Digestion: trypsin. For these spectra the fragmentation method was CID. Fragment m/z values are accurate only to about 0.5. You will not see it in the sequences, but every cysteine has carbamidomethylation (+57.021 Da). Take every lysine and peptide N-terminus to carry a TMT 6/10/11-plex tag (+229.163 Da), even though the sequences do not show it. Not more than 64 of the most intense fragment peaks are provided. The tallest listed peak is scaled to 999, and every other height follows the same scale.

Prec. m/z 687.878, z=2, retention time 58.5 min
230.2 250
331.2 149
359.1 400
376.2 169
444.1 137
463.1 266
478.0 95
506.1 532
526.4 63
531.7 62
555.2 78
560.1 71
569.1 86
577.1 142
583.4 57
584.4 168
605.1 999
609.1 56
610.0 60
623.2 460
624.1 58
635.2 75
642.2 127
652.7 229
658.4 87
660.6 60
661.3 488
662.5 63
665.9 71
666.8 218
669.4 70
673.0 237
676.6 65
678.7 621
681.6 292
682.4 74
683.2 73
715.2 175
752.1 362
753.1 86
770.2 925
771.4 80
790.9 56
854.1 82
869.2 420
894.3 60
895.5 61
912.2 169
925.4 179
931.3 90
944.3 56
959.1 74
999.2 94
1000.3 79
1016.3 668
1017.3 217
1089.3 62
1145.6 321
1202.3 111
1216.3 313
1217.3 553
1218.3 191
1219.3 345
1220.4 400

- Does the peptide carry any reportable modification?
  No, none to report.

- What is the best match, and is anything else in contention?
  EFVFCSK
Probability: 99%

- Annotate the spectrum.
  376.2 [y1+]; 463.1 [y2+]; 623.2 [y3+]; 770.2 [y4+]; 869.2 [y5+]; 1016.3 [y6+]; 359.1 [b1+]; 506.1 [b2+]; 605.1 [b3+]; 752.1 [b4+]; 912.2 [b5+]; 999.2 [b6+]; 894.3 [b5-H2O+]; 478.0 [a2+]; 577.1 [a3+]; 678.7 [parent-H2O++]; 624.1 [y3+ 13C]; 753.1 [b4+ 13C]; 771.4 [y4+ 13C]; 1017.3 [y6+ 13C]

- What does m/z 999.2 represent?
  m/z 999.2 is labelled b6+, which refers to the first 6 residues (EFVFCS), charge 1+.

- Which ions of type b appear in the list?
  b1, b2, b3, b4, b5 and b6.

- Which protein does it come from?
  Large ribosomal subunit protein bL35m (Mrpl35, Q9CQL6), residues 146 to 152.

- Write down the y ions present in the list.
  y1, y2, y3, y4, y5 and y6.